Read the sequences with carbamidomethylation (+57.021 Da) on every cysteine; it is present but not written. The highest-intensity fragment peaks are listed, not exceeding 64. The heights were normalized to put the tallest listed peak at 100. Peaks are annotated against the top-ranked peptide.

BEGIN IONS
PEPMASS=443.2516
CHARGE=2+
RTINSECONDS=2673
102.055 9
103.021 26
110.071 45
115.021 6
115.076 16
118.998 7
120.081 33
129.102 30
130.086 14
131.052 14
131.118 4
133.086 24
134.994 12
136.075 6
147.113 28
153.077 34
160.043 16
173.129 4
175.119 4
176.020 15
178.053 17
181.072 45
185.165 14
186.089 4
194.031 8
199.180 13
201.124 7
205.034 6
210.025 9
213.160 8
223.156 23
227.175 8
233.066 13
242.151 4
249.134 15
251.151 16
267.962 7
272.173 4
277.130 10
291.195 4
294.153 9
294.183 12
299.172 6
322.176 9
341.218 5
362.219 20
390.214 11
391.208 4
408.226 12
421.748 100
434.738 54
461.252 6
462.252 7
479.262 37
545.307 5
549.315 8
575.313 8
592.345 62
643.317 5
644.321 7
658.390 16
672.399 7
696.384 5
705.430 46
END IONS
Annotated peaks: [(147.113, "y1+"), (294.183, "y2+"), (408.226, "y3+"), (479.262, "y4+"), (592.345, "y5+"), (705.430, "y6+"), (181.072, "b1+"), (294.153, "b2+"), (129.102, "y1-H2O+"), (130.086, "y1-NH3+"), (390.214, "y3-H2O+"), (461.252, "y4-H2O+"), (575.313, "y5-NH3+"), (153.077, "a1+"), (434.738, "prec-NH3++"), (186.089, "internal AN"), (199.180, "internal IL-CO"), (227.175, "internal IL"), (299.172, "internal LAN"), (110.071, "Imm-H"), (120.081, "Imm-F")]
Top candidate: (carb)-HILANFK [90%]
Modified residues: carbamylation on the N-terminus
Formula: C41H64N12O10
Calculated mass: 884.4868 Da
Explained intensity: 50%
Bonds covered: 6 of 6
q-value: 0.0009
Neutral mass: 884.489 Da
Residues the ladder does not order: none

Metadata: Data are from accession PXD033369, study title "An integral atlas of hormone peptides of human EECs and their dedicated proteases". The sample under study is from Homo sapiens. Experimental condition: genotype: CPE knockout. Protease: trypsin. The peptides were measured on Orbitrap Exploris 480.